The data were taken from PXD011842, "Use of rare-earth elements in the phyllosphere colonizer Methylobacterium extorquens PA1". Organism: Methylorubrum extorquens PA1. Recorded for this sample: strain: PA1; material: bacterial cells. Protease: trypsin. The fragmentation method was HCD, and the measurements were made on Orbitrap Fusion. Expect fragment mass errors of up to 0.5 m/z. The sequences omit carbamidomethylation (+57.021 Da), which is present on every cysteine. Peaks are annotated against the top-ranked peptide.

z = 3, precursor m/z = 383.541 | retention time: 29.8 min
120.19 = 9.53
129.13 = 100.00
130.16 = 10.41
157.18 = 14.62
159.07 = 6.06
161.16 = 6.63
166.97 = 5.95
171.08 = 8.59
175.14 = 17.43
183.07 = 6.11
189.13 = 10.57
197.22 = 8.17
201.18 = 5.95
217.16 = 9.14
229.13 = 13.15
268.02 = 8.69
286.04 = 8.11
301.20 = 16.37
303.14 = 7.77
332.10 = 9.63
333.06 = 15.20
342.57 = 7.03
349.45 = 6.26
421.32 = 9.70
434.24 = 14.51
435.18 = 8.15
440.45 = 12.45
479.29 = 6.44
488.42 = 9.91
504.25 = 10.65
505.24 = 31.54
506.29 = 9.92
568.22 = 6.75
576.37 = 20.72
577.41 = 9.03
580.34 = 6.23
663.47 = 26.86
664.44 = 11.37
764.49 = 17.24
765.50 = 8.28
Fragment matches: 175.14 = y1 +R, 303.14 = y2 +K, 434.24 = y3 +M, 505.24 = y4 +A, 576.37 = y5 +A, 663.47 = y6 +S, 764.49 = y7 +T, 440.45 = y8++ +D, 157.18 = b2 +GV, 349.45 = b8-H2O++, 129.13 = a2, 506.29 = y4 isotope, 577.41 = y5 isotope, 664.44 = y6 isotope, 765.50 = y7 isotope
Suggested sequence: GVLDTSAAMKR (prob. 99%)
Modified residues: none | Formula: C47H85N15O16S | Calculated monoisotopic mass: 1147.6019 Da | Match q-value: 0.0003 | Stretches of unproven order: G1-V2